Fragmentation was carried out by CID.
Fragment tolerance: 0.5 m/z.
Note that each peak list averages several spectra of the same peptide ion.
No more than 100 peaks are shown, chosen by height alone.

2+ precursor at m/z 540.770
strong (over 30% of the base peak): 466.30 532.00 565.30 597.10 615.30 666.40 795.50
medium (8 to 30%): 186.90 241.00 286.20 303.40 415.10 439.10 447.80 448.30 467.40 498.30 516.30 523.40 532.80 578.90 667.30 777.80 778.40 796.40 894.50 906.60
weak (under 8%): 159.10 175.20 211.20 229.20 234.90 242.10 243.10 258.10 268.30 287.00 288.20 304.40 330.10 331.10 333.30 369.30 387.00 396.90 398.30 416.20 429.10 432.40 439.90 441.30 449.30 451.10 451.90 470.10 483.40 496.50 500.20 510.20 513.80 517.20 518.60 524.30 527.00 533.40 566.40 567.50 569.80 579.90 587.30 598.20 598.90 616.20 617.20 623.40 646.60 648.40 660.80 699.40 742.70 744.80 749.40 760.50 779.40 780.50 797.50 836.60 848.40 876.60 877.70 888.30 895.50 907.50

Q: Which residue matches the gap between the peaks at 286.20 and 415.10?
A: Observed 128.90, residue mass 129.04, matched to glutamate (E).

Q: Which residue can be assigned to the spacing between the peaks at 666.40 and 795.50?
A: The gap equals 129.10 and corresponds to glutamate (E), which has a residue mass of 129.04.

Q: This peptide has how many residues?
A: Residue count: 9.

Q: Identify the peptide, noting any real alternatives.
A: DAVETVYQR
Estimated confidence: high

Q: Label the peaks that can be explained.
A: 159.10 -> a2; 175.20 -> y1; 258.10 -> a3; 286.20 -> b3; 303.40 -> y2; 415.10 -> b4; 416.20 -> b4 M+1; 447.80 -> y7++; 448.30 -> y3-H2O; 466.30 -> y3; 467.40 -> y3 M+1; 498.30 -> b5-H2O; 516.30 -> b5; 517.20 -> b5 M+1; 532.00 -> precursor-H2O++; 565.30 -> y4; 566.40 -> y4 M+1; 615.30 -> b6; 616.20 -> b6 M+1; 666.40 -> y5; 667.30 -> y5 M+1; 778.40 -> b7; 779.40 -> b7 M+1; 795.50 -> y6; 796.40 -> y6 M+1; 876.60 -> y7-H2O; 894.50 -> y7; 895.50 -> y7 M+1; 906.60 -> b8; 907.50 -> b8 M+1

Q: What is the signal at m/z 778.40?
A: At m/z 778.40 the ion is b7, which denotes the first 7 residues (DAVETVY), charge 1+.

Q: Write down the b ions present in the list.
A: b3, b4, b5, b6, b7 and b8.

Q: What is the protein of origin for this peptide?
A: Hydrogenase 3 maturation protease (hycI, P0AEV9), residues 130 to 138.